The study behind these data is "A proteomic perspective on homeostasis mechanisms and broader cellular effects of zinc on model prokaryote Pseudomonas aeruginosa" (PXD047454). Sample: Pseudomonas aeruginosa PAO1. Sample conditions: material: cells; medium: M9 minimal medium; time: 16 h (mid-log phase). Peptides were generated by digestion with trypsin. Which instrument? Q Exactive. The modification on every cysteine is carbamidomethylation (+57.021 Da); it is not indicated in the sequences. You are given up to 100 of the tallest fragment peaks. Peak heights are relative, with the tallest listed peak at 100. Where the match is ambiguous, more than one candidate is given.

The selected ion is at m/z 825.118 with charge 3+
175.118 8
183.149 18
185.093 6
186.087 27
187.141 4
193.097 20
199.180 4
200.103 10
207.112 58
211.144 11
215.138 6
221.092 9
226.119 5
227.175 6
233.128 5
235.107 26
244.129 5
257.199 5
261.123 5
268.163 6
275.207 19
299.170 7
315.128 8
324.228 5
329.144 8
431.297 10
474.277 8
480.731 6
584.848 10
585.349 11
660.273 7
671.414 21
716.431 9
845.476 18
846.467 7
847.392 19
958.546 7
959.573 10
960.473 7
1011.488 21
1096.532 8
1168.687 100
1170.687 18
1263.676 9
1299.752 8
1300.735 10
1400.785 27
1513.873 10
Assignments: 275.207 (y2) | 431.297 (y4) | 716.431 (y7) | 845.476 (y8) | 958.546 (y9) | 1168.687 (y11) | 584.848 (y11++) | 1299.752 (y12) | 1400.785 (y13) | 1513.873 (y14) | 235.107 (b2) | 847.392 (b8) | 960.473 (b9) | 257.199 (y2-H2O) | 207.112 (a2) | 183.149 (int. PL-CO) | 186.087 (int. GQ) | 193.097 (int. YG-CO) | 199.180 (int. IL-CO) | 200.103 (int. AQ) | 211.144 (int. PL) | 215.138 (int. LT) | 221.092 (int. YG) | 227.175 (int. IL) | 299.170 (int. AQV) | 315.128 (int. GQE) | 324.228 (int. PLL) | 329.144 (int. QEA) | 585.349 (y11++ isotope)
Proposed sequence: AYGQEAQVILTMPLLEGLDGVKK
Probability: 0.99
Alternative assignments: none close
Modifications: none
Matched intensity: 74%
Cleavages seen: 11 of 22
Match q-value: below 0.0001
Source protein: Tyrosine--tRNA ligase 2 (tyrS2, Q9I5Q3)
Protein's organism: Pseudomonas aeruginosa
Order taken from the database: A1-Y2, G3-V8, P13-L14, G17-D19, G20-V21